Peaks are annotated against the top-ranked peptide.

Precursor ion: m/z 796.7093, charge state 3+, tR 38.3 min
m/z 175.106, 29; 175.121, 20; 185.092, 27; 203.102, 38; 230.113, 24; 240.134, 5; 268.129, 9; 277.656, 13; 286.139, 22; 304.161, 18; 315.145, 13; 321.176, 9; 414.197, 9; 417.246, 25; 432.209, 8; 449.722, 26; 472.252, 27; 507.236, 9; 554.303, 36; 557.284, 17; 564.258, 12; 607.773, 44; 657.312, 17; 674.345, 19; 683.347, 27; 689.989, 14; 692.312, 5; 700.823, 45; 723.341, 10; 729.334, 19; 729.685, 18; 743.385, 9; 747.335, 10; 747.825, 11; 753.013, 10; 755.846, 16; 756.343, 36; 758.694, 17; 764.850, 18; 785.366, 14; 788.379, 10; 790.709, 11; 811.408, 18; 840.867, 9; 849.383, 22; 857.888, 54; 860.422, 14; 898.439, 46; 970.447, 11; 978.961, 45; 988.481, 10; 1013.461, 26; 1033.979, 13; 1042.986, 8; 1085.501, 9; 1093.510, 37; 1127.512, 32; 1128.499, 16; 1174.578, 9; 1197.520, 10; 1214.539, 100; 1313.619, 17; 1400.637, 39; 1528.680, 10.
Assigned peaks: a2 at 175.106, y1 at 175.121, b2-H2O at 185.092, b2 at 203.102, internal-TQ at 230.113, y4²⁺ at 277.656, b3-H2O at 286.139, y2 at 304.161, internal-WQ at 315.145, b4-H2O at 414.197, y3 at 417.246, b4 at 432.209, y7²⁺ at 449.722, internal-TQK[+114.0429] at 472.252, y8²⁺ at 507.236, y4 at 554.303, internal-QK[+114.0429]W at 557.284, y9²⁺ at 564.258, y10²⁺ at 607.773, y11²⁺ at 657.312, b5 at 674.345, y5 at 683.347, y12-NH3²⁺ at 692.312, y12²⁺ at 700.823, y13-H2O²⁺ at 755.846, y13-NH3²⁺ at 756.343, y13²⁺ at 764.850, precursor-H2O³⁺ at 790.709, y6 at 811.408, y14-NH3²⁺ at 849.383, y14²⁺ at 857.888, b6 at 860.422, y7 at 898.439, y15-NH3²⁺ at 970.447, y15²⁺ at 978.961, b7 at 988.481, y8 at 1013.461, b17-H2O²⁺ at 1033.979, b17²⁺ at 1042.986, y17²⁺ at 1093.510, y9 at 1127.512, b9 at 1174.578, y10-NH3 at 1197.520, y10 at 1214.539, y11 at 1313.619, y12 at 1400.637, y13 at 1528.680
Peptide candidates:
  TTTQK[+114.0429]WQSVSNDSQEHLER - 0.99
Modifications: a diglycine remnant of ubiquitin on K5; Formula: C98H154N32O38; Monoisotopic mass: 2387.1102 Da; Bonds covered: 16 of 18; Protein match: Protein mono-ADP-ribosyltransferase TIPARP (Tiparp, Q8C1B2); Protein positions: 274-292; Organism: Mus musculus; Neutral mass: 2387.106 Da; Order not shown by the fragments: T3-Q4

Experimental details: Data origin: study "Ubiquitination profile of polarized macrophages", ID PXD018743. Source species: Mus musculus. Sample details: material: macrophages; treatment: lipopolysaccharide; extract: K-ε-GG ubiquitin remnant peptide enrichment. Proteolytic enzyme: trypsin. Spectra were acquired by HCD fragmentation; the instrument was Q Exactive.